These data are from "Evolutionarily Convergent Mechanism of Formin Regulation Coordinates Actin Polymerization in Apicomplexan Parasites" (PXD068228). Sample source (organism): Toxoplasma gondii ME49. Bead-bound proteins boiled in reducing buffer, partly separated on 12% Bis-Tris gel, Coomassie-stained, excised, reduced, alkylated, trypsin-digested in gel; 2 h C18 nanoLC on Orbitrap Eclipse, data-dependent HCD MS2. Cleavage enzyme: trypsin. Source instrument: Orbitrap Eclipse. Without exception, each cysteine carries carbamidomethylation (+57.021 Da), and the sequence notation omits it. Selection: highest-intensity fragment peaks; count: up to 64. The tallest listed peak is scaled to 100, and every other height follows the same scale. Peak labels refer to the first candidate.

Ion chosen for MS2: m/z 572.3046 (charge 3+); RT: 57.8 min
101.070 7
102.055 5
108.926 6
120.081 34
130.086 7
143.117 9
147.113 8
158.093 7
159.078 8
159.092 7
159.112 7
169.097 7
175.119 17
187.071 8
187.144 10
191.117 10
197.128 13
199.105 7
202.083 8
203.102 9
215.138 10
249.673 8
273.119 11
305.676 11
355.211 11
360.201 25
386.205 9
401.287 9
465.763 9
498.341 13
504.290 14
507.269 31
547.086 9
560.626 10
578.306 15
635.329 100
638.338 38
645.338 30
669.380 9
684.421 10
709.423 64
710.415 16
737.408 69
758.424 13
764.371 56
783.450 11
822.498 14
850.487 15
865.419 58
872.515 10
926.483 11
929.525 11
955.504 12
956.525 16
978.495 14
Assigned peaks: 175.119: y1, 360.201: y4, 507.269: y5, 578.306: y6, 635.329: y7, 764.371: y8, 865.419: y9, 978.495: y10, 638.338: b7, 737.408: b8, 850.487: b9, 158.093: y1-NH3, 822.498: a9, 159.078: internal EG-CO, 187.071: internal EG, 187.144: internal LT-CO, 197.128: internal PV, 215.138: internal LT, 102.055: imm. E, 120.081: imm. F
Shortlist:
* GRNPVGGVLTEGAFGGAR, probability 99%
PTMs: none
Calculated monoisotopic mass: 1713.8911 Da
Mass error: +0.5 ppm
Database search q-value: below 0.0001
From protein: Transmembrane protein (TGME49_216060, A0A125YJI6)
Residues whose order the peaks leave open: G1-G7, G15-A17
Apparently also in the isolation window: NSALLPAICGK [z=2] - 147.113: y1, 202.083: b2, 273.119: b3, 386.205: b4, 645.338: y6, 758.424: y7